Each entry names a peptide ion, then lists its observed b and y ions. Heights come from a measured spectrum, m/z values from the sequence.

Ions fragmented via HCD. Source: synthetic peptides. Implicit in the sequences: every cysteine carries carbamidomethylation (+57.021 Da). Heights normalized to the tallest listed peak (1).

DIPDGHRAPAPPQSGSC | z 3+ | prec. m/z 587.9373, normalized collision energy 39
179.0485/1.000 "y(1)", 229.1183/0.072 "b(2)", 266.0805/0.266 "y(2)", 323.1020/0.015 "y(3)", 410.1340/0.019 "y(4)",
431.7119/0.018 "b(8)++", 515.7569/0.080 "b(10)++", 564.2833/0.050 "b(11)++", 612.8096/0.011 "b(12)++", 635.2454/0.028 "y(6)",
676.8389/0.016 "b(13)++", 732.2981/0.113 "y(7)", 791.3795/0.020 "b(7)", 792.3817/0.010 "b(16)++", 862.4166/0.027 "b(8)",
959.4694/0.010 "b(9)", 1030.5065/0.102 "b(10)", 1127.5262/0.012 "y(11)", 1127.5592/0.012 "b(11)"

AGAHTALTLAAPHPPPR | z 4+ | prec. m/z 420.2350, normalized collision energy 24
129.0659/0.014 "b(2)", 175.1190/0.009 "y(1)", 185.1159/0.003 "y(3)++", 200.1030/0.003 "b(3)", 219.6084/0.005 "b(5)++",
233.6423/0.133 "y(4)++", 255.1270/0.016 "b(6)++", 272.1717/0.013 "y(2)", 281.4926/0.003 "y(8)+++", 302.1717/0.122 "y(5)++",
311.6690/0.020 "b(7)++", 319.1873/0.051 "y(9)+++", 337.1619/0.021 "b(4)", 350.6981/0.404 "y(6)++", 352.8698/0.021 "y(10)+++",
362.1928/0.069 "b(8)++", 369.2245/0.068 "y(3)", 386.2166/0.176 "y(7)++", 390.5645/0.004 "y(11)+++", 418.7349/0.020 "b(9)++",
421.7352/1.000 "y(8)++", 438.2096/0.055 "b(5)", 454.2534/0.004 "b(10)++", 466.2773/0.618 "y(4)", 478.2773/0.523 "y(9)++",
493.6124/0.018 "y(14)+++", 509.2467/0.183 "b(6)", 517.2914/0.019 "y(15)+++", 528.8011/0.352 "y(10)++", 536.2986/0.125 "y(16)+++",
585.3431/0.036 "y(11)++", 603.3362/0.063 "y(5)", 606.8278/0.006 "b(13)++", 620.8617/0.010 "y(12)++", 622.3307/0.234 "b(7)",
671.3855/0.020 "y(13)++", 700.3889/0.124 "y(6)", 723.3784/0.181 "b(8)", 771.4260/0.017 "y(7)", 836.4625/0.017 "b(9)",
842.4631/0.036 "y(8)", 907.4996/0.006 "b(10)", 978.5367/0.003 "b(11)"

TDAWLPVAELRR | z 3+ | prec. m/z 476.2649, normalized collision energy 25
175.1190/0.020 "y(1)", 217.0819/0.293 "b(2)", 288.1190/0.095 "b(3)", 420.7561/0.431 "y(7)++", 474.1983/0.030 "b(4)",
477.2982/0.506 "y(8)++", 570.3378/0.534 "y(9)++", 587.2824/0.012 "b(5)", 605.8564/1.000 "y(10)++", 663.3699/0.261 "y(11)++",
840.5050/0.022 "y(7)"

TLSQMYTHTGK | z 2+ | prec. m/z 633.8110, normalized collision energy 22
147.1128/0.024 "y(1)", 204.1343/0.081 "y(2)", 215.1390/0.407 "b(2)", 302.1711/0.077 "b(3)", 305.1819/0.112 "y(3)",
419.1998/0.008 "y(7)++", 430.2296/0.052 "b(4)", 442.2408/0.078 "y(4)", 483.2291/0.042 "y(8)++", 526.7451/1.000 "y(9)++",
543.2885/0.148 "y(5)", 561.2701/0.075 "b(5)", 583.2872/0.118 "y(10)++", 706.3519/0.264 "y(6)", 724.3334/0.023 "b(6)",
825.3811/0.010 "b(7)", 837.3923/0.292 "y(7)", 962.4400/0.056 "b(8)", 965.4509/0.153 "y(8)", 1052.4829/0.696 "y(9)",
1063.4877/0.045 "b(9)", 1120.5092/0.021 "b(10)", 1165.5670/0.007 "y(10)"

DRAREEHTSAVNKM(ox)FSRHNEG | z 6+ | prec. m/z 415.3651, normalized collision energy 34
205.0819/0.016 "y(2)", 250.1404/0.059 "b(4)++", 272.1353/0.049 "b(2)", 298.8107/0.305 "b(7)+++", 314.6617/0.155 "b(5)++",
319.1248/0.028 "y(3)", 332.4933/0.151 "b(8)+++", 343.1725/0.014 "b(3)", 350.1621/0.079 "y(6)++", 361.5040/0.113 "b(9)+++",
379.1830/1.000 "b(6)++", 385.1830/0.098 "b(10)+++", 418.2058/0.100 "b(11)+++", 423.6963/0.132 "y(7)++", 447.7125/0.925 "b(7)++",
456.2201/0.090 "b(12)+++", 469.2262/0.065 "y(12)+++", 497.2140/0.062 "y(8)++", 498.2363/0.060 "b(8)++", 498.2369/0.060 "y(13)+++",
499.2736/0.036 "b(4)", 541.7523/0.282 "b(9)++", 577.2709/0.700 "b(10)++", 618.2830/0.119 "y(10)++", 626.8051/0.175 "b(11)++",
628.3162/0.039 "b(5)", 683.8265/0.076 "b(12)++", 699.3169/0.070 "y(6)", 747.8740/0.020 "b(13)++", 757.3588/0.028 "b(6)",
846.3853/0.055 "y(7)", 930.4263/0.018 "y(16)++"

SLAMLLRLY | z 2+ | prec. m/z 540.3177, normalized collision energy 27
182.0812/0.069 "y(1)", 201.1234/0.481 "b(2)", 272.1605/0.364 "b(3)", 295.1652/0.053 "y(2)", 339.2209/0.018 "y(5)++",
393.2387/0.037 "b(7)++", 403.2010/0.074 "b(4)", 404.7411/0.021 "y(6)++", 440.2597/0.017 "y(7)++", 449.7808/0.003 "b(8)++",
451.2664/0.141 "y(3)", 496.8017/0.005 "y(8)++", 516.2850/0.038 "b(5)", 564.3504/0.387 "y(4)", 629.3691/0.004 "b(6)",
677.4344/0.490 "y(5)", 785.4702/0.108 "b(7)", 808.4750/0.494 "y(6)", 879.5121/1.000 "y(7)", 898.5543/0.067 "b(8)",
992.5961/0.004 "y(8)"

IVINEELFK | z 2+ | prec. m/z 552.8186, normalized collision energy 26
147.1128/0.083 "y(1)", 213.1598/0.891 "b(2)", 294.1812/0.057 "y(2)", 326.2438/0.050 "b(3)", 407.2653/0.028 "y(3)",
440.2867/0.012 "b(4)", 446.7424/0.146 "y(7)++", 496.2766/0.037 "y(8)++", 536.3079/0.045 "y(4)", 569.3293/0.010 "b(5)",
665.3505/0.074 "y(5)", 698.3719/0.025 "b(6)", 779.3934/0.305 "y(6)", 892.4775/1.000 "y(7)", 991.5459/0.140 "y(8)"

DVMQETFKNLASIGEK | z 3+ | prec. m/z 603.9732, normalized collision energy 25
147.1128/0.023 "y(1)", 215.1026/0.165 "b(2)", 333.1768/0.012 "y(3)", 346.1431/0.034 "b(3)", 446.2609/0.009 "y(4)",
480.2797/0.008 "y(9)++", 533.2930/0.076 "y(5)", 547.2527/0.012 "b(9)++", 604.3301/0.797 "y(6)", 668.8590/0.115 "y(12)++",
717.4141/0.013 "y(7)", 732.8883/0.197 "y(13)++", 798.4085/1.000 "y(14)++", 831.4570/0.048 "y(8)", 1093.4983/0.035 "b(9)"

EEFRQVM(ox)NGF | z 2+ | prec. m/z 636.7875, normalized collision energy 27
166.0863/0.455 "y(1)", 223.1077/0.212 "y(2)", 259.0925/0.200 "b(2)", 337.1506/0.075 "y(3)", 395.1981/0.049 "b(6)++",
468.7158/0.093 "b(7)++", 484.1860/0.075 "y(4)", 525.7373/0.038 "b(8)++", 554.2480/0.121 "b(9)++", 562.2620/0.140 "b(4)",
690.3206/0.196 "b(5)", 789.3890/0.747 "b(6)", 867.4141/0.041 "y(7)", 936.4244/1.000 "b(7)", 1014.4825/0.090 "y(8)",
1050.4673/0.072 "b(8)", 1107.4888/0.056 "b(9)"

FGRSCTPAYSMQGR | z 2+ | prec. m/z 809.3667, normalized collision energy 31
175.1190/0.466 "y(1)", 232.1404/0.142 "y(2)", 360.1990/0.094 "y(3)", 361.1983/0.331 "b(3)", 448.2303/0.124 "b(4)",
491.2395/0.112 "y(4)", 564.2505/0.084 "b(10)++", 578.2715/0.267 "y(5)", 608.2609/0.119 "b(5)", 709.3086/0.226 "b(6)",
741.3348/0.140 "y(6)", 877.3985/0.216 "b(8)", 909.4247/1.000 "y(8)", 1010.4724/0.330 "y(9)", 1040.4618/0.312 "b(9)",
1127.4939/0.177 "b(10)", 1170.5031/0.159 "y(10)", 1257.5350/0.571 "y(11)", 1258.5343/0.391 "b(11)", 1443.6144/0.134 "b(13)"

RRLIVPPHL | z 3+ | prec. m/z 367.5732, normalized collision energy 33
132.1019/0.030 "y(1)", 157.1084/0.024 "b(2)++", 213.6504/0.026 "b(3)++", 232.1368/0.004 "y(4)++", 269.1608/0.057 "y(2)",
270.1924/0.083 "b(4)++", 313.2095/0.006 "b(2)", 319.7267/1.000 "b(5)++", 366.2136/0.018 "y(3)", 368.2531/0.350 "b(6)++",
416.7794/0.198 "b(7)++", 426.2935/0.009 "b(3)", 463.2664/0.032 "y(4)", 485.3089/0.015 "b(8)++", 539.3776/0.017 "b(4)",
638.4460/0.038 "b(5)", 735.4988/0.006 "b(6)", 832.5516/0.006 "b(7)"

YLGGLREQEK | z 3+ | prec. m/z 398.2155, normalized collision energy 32
147.1128/0.511 "y(1)", 276.1554/0.092 "y(2)", 277.1547/0.066 "b(2)", 345.1825/0.047 "y(5)++", 401.7245/0.037 "y(6)++",
430.2352/0.112 "y(7)++", 458.7460/1.000 "y(8)++", 459.2456/0.463 "b(8)++", 515.2880/0.513 "y(9)++", 533.2566/0.046 "y(4)",
689.3577/0.049 "y(5)", 859.4632/0.071 "y(7)", 916.4847/0.222 "y(8)", 917.4839/0.095 "b(8)"